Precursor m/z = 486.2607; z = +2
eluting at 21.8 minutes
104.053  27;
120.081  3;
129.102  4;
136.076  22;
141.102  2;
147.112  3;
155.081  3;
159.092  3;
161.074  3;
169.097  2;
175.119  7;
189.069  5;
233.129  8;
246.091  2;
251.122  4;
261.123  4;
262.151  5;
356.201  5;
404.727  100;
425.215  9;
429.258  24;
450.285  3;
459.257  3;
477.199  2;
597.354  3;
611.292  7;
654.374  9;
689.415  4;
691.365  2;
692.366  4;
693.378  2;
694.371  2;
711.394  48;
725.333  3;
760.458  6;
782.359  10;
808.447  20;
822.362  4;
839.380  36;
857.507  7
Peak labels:
* 175.119 = y1
* 450.285 = y3
* 597.354 = y4
* 654.374 = y5
* 711.394 = y6
* 356.201 = y6++
* 808.447 = y7
* 404.727 = y7++
* 261.123 = b2
* 694.371 = y6-NH3
* 233.129 = a2
* 155.081 = internal PG
* 120.081 = Imm-F
* 136.076 = Imm-Y
Candidate sequences:
- YPGGFFKR, probability 0.99
Mods: none; Precursor error: +4.5 ppm; Intensity explained: 57%; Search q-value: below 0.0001
Looks chimeric with: MGGNWYSR (2+, m/z 485.72): b2 189.069, b3 246.091, y2 262.151, y3 425.215, y4 611.292, y5 725.333, y6 782.359, y7 839.380

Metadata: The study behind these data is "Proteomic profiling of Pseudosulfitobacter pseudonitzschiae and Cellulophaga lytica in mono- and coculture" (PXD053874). Organisms in this study: Cellulophaga lytica and Pseudosulfitobacter pseudonitzschiae. Conditions of this sample: material: cells from agar colonies; medium: RMAR agar (1.2% agar). The proteins had been digested by trypsin. The instrument was Orbitrap Exploris 480, and the fragmentation method was HCD.